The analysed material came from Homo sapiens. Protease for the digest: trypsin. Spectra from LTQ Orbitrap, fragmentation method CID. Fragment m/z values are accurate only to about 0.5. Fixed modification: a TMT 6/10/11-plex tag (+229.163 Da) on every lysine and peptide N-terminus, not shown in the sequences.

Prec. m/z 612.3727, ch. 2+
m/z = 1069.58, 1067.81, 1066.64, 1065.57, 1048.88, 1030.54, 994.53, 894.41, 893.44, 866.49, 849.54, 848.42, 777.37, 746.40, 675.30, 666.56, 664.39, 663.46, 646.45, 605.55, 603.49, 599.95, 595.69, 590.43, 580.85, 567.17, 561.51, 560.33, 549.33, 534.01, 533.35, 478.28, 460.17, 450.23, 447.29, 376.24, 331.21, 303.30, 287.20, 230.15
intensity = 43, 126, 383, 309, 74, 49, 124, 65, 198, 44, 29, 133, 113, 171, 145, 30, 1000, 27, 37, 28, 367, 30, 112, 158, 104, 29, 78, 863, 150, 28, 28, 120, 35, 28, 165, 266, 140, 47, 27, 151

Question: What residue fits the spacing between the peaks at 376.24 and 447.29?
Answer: Peak-to-peak difference 71.05; matches alanine (A), residue mass 71.04.

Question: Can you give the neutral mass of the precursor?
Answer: Take the m/z, subtract 1.00728, multiply what remains by 2, and you get 1222.731 Da.

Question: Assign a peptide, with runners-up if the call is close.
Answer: TFADLAK - high

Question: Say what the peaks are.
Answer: y1 = 376.24 | y2 = 447.29 | y3 = 560.33 | y4 = 675.30 | y5 = 746.40 | y6 = 893.44 | b1 = 331.21 | b2 = 478.28 | b3 = 549.33 | b4 = 664.39 | b5 = 777.37 | b6 = 848.42 | b2-18 = 460.17 | a1 = 303.30 | a2 = 450.23 | precursor-18^2 = 603.49 | y3+i = 561.51 | b6+i = 849.54 | y6+i = 894.41

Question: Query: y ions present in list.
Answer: y1, y2, y3, y4, y5 and y6.

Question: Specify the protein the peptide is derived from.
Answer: E3 SUMO-protein ligase RanBP2 (RANBP2, P49792), residues 1946 to 1952.

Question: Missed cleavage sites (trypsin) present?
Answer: None were missed.

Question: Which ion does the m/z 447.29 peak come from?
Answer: Peak m/z 447.29 -> y2: the last 2 residues (AK), charge 1+.